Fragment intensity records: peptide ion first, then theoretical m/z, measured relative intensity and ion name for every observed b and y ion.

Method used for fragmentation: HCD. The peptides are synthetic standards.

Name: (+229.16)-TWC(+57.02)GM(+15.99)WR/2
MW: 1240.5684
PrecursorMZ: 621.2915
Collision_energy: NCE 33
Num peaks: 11
175.119 100 y1
331.218 44 b1
361.198 21 y2
517.297 15 b2
565.255 3 y4
677.328 15 b3
725.286 5 y5
734.349 36 b4
881.385 29 b5
911.365 13 y6
1067.464 7 b6

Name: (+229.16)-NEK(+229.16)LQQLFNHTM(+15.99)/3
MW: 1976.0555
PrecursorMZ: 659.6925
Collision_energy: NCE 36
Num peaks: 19
166.053 19 y1
267.101 41 y2
344.213 6 b1
404.160 14 y3
415.760 19 b3^2
472.302 20 b4^2
473.256 8 b2
518.203 4 y4
536.332 43 b5^2
600.361 100 b6^2
656.903 87 b7^2
665.271 2 y5
730.437 48 b8^2
787.459 86 b9^2
830.514 2 b3
855.988 4 b10^2
943.598 2 b4
1071.656 2 b5
1199.715 1 b6

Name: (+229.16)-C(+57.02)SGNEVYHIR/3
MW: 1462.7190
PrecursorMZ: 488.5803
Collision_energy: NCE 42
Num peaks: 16
175.119 79 y1
213.135 40 y3^2
288.203 46 y2
294.666 12 y4^2
344.200 1 y5^2
390.201 20 b1
425.262 72 y3
477.233 19 b2
534.254 23 b3
588.325 100 y4
648.297 45 b4
687.394 16 y5
777.340 30 b5
816.436 3 y6
876.408 3 b6
1039.472 1 b7

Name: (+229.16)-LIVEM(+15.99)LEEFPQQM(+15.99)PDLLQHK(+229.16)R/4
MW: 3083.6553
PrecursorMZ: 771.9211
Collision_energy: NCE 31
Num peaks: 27
175.119 2 y1
343.254 2 b1
456.338 11 b2
512.335 8 y6^2
546.970 1 y11^3
555.407 20 b3
579.321 50 y12^3
618.375 24 y8^2
628.344 13 y13^3
669.436 2 y3
684.449 20 b4
691.892 11 y9^2
755.922 14 y10^2
797.494 1 y4
819.951 8 y11^2
831.485 44 b5
868.477 100 y12^2
942.012 14 y13^2
944.569 17 b6
1006.533 11 y14^2
1023.662 4 y6
1071.054 4 y15^2
1073.611 10 b7
1127.596 1 y16^2
1202.654 28 b8
1235.742 5 y8
1349.722 14 b9

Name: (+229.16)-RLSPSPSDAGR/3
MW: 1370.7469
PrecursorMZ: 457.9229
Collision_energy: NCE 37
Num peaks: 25
175.119 22 y1
193.639 13 b1^2
232.140 3 y2
250.181 3 b2^2
293.697 13 b3^2
301.648 16 y6^2
303.178 91 y3
342.224 2 b4^2
385.740 19 b5^2
386.271 3 b1
418.204 15 y4
434.266 2 b6^2
477.782 8 b7^2
505.237 39 y5
535.296 100 b8^2
570.814 9 b9^2
586.387 5 b3
599.325 11 b10^2
602.289 76 y6
689.321 18 y7
770.472 7 b5
786.374 15 y8
873.406 5 y9
986.490 3 y10
1069.584 2 b8

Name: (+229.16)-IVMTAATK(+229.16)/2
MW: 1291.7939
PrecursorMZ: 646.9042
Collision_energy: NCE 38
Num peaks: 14
343.254 100 b1
376.276 36 y1
442.323 60 b2
477.323 29 y2
548.361 27 y3
573.363 29 b3
619.398 24 y4
674.411 20 b4
720.445 25 y5
745.448 16 b5
816.485 13 b6
851.486 23 y6
917.533 5 b7
950.554 26 y7

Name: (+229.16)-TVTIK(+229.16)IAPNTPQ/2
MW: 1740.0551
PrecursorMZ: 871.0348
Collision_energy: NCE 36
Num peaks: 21
147.076 17 y1
244.129 100 y2
331.218 22 b1
345.177 15 y3
430.286 18 b2
531.334 21 b3
556.273 11 y5
557.884 46 b6^2
593.402 85 b7^2
627.310 5 y6
641.929 4 b8^2
644.418 14 b4
698.950 42 b9^2
749.474 25 b10^2
1001.676 24 b5
1097.652 2 y8
1114.760 18 b6
1185.797 19 b7
1311.783 1 y10
1396.893 3 b9
1497.940 1 b10

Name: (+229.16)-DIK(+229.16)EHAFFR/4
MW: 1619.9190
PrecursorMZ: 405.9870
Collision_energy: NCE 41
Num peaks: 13
175.119 78 y1
322.187 42 y2
339.180 6 y5^2
345.197 96 b1
361.218 6 b5^3
408.273 94 b3^2
458.281 34 b2
469.256 68 y3
472.794 100 b4^2
540.293 79 y4
582.330 1 y7^2
677.352 11 y5
806.394 3 y6

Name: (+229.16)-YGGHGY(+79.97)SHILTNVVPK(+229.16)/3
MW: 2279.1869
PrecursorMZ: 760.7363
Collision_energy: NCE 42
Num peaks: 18
322.671 7 b4^2
351.182 10 b5^2
376.276 37 y1
393.234 5 b1
472.697 25 b6^2
473.328 100 y2
507.276 6 b3
516.213 9 b7^2
572.397 12 y3
584.742 24 b8^2
641.284 8 b9^2
644.335 9 b4
671.465 2 y4
701.357 8 b5
785.508 2 y5
886.556 3 y6
944.386 9 b6
1031.419 10 b7

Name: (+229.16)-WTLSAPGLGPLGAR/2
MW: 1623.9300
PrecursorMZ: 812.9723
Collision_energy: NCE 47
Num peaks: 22
175.119 93 y1
246.156 10 y2
303.178 20 y3
342.214 3 y7^2
416.250 100 b1
498.285 3 y11^2
513.314 22 y5
517.297 87 b2
570.336 21 y6
630.381 41 b3
683.420 6 y7
717.413 54 b4
740.441 7 y8
788.450 33 b5
837.494 35 y9
908.531 10 y10
942.525 17 b7
995.563 13 y11
1055.609 3 b8
1108.647 8 y12
1112.630 5 b9
1209.695 11 y13